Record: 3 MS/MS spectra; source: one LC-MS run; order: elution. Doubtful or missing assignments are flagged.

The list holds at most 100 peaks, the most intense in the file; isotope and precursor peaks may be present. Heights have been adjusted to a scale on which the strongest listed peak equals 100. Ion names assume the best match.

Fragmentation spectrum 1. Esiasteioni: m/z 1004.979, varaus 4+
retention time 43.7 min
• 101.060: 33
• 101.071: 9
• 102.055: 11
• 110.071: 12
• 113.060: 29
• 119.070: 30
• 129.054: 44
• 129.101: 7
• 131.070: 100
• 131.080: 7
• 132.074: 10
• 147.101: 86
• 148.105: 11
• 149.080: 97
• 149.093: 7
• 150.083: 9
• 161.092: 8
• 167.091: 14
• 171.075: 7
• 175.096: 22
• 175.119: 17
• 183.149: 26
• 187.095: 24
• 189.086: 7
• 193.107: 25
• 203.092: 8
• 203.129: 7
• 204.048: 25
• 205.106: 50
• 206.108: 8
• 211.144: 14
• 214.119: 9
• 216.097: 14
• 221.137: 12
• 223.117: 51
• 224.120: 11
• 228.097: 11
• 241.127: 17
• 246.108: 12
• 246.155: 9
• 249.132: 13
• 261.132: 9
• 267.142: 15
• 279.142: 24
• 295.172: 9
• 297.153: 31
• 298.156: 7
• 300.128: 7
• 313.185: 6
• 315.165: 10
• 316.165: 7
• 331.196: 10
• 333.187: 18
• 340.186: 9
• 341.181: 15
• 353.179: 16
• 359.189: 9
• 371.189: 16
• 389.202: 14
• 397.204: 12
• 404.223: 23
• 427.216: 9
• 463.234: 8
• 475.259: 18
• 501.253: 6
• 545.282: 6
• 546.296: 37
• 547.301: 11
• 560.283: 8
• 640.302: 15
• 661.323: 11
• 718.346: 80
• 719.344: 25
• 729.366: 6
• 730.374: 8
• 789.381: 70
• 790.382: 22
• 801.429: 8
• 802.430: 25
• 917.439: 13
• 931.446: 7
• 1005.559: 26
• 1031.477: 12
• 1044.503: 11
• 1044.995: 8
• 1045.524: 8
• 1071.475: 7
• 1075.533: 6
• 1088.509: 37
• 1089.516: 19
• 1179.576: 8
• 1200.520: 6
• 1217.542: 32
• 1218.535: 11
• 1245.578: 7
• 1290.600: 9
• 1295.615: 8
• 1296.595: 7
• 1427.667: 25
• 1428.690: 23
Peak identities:
y_8	718.346
y_9	789.381
y_12	1088.509
b_4	546.296
y_13	1217.542
y_15	1427.667
y_8+i	719.344
b_6	802.430
y_4	404.223
y_9+i	790.382
y_12+i	1089.516
y_5	475.259
y_3	333.187
y_1	175.119
int. EIQ	371.189
int. EIQ-H2O	353.179
y_10	917.439
y_11	1031.477
int. PIEG	397.204
y_7	661.323
b_4+i	547.301
Imm-E	102.055
b_18(2+)	1044.503
y_13+i	1218.535
y_2	246.155
int. AAA	214.119
int. PIE	340.186
y_37(3+)	1290.600
Imm-Q	101.071
b_23(2+)	1295.615
int. GNQ	300.128
y_12-NH3	1071.475
b_7	931.446
y_13-NH3	1200.520
Best candidate: FREIQQELSSGRNEGQLN(deam)GETNTPIEGNQAGDAAASAR - 50% or FREIQQELSSGR(cit)NEGQLNGETNTPIEGNQAGDAAASAR - 15% or FREIQQELSSGRN(deam)EGQLNGETNTPIEGNQAGDAAASAR - 10% or other - 25%
Positional isomers that this scan does not fully resolve.

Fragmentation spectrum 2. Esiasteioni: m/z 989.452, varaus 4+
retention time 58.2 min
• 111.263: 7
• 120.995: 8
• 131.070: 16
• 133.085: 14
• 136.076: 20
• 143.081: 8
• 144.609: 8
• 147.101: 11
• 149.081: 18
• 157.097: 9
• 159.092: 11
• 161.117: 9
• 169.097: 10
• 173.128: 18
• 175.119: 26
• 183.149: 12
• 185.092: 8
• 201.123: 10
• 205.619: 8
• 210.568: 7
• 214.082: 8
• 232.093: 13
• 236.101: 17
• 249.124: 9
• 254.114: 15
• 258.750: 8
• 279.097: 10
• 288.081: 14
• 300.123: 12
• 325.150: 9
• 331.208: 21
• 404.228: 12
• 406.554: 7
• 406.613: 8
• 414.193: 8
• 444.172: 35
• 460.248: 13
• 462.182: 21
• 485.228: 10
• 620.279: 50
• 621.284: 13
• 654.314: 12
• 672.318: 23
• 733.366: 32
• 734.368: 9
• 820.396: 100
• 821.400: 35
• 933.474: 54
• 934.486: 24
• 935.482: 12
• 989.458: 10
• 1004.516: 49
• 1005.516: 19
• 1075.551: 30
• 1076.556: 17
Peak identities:
y_7	820.396
y_8	933.474
y_5	620.279
y_9	1004.516
y_7+i	821.400
b_5-H2O	444.172
y_6	733.366
y_10	1075.551
y_1	175.119
b_7	672.318
y_3	331.208
b_5	462.182
Imm-Y	136.076
y_9+i	1005.516
int. TV-CO	173.128
y_10+i	1076.556
int. N(deam)GD	288.081
y_5+i	621.284
y_4	460.248
b_3	232.093
b_7-H2O	654.314
int. TV	201.123
y_6+i	734.368
int. GV	157.097
b_3-H2O	214.082
int. AA	143.081
int. PS	185.092
Best candidate: SGSETPLPETDLAHC(cam)FYSGTVN(deam)GDPSSAAALSLC(cam)EGVR isolated at M+1 - 75% or SGSETPLPETDLAHC(cam)FYSGTVNGDPSSAAALSLC(cam)EGVR isolated at M+2 - 15%
Either deamidation, or the instrument picked a heavier isotope.

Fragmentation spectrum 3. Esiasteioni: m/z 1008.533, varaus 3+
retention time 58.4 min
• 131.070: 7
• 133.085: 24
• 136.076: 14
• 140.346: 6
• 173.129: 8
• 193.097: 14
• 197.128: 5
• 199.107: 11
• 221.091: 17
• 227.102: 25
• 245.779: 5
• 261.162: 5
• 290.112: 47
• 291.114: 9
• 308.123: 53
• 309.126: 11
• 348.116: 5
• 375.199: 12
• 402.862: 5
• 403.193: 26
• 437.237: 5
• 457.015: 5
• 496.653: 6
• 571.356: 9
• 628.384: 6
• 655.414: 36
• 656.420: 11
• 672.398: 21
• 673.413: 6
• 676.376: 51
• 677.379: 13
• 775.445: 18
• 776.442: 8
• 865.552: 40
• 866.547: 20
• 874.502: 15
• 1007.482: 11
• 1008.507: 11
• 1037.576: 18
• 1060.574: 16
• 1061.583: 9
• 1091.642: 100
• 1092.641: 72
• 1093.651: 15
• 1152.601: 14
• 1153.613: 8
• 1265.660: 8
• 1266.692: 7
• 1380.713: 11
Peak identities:
y_5	676.376
b_6	672.398
y_6	775.445
y_8	1037.576
b_10	1060.574
y_9	1152.601
Imm-Y	136.076
y_5+i	677.379
y_11	1380.713
b_10+i	1061.583
b_5	571.356
y_6+i	776.442
y_9+i	1153.613
Best candidate: TRTVLTPFSGPPTSQADLDYVVPQIYR isolated at M+2 - 90%

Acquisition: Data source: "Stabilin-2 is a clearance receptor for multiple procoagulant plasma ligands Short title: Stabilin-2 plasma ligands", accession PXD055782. Sampled organism(s): Homo sapiens. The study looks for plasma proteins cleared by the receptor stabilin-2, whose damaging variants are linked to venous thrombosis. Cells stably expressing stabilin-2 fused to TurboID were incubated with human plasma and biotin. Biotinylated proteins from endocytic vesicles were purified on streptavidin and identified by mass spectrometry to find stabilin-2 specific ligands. Experimental condition: material: cultured cells incubated with human plasma; treatment: human plasma and biotin (TurboID proximity labeling); extract: streptavidin pull-down of biotinylated proteins. Protein cleavage by trypsin. Fragmentation: HCD; instrument: Q Exactive.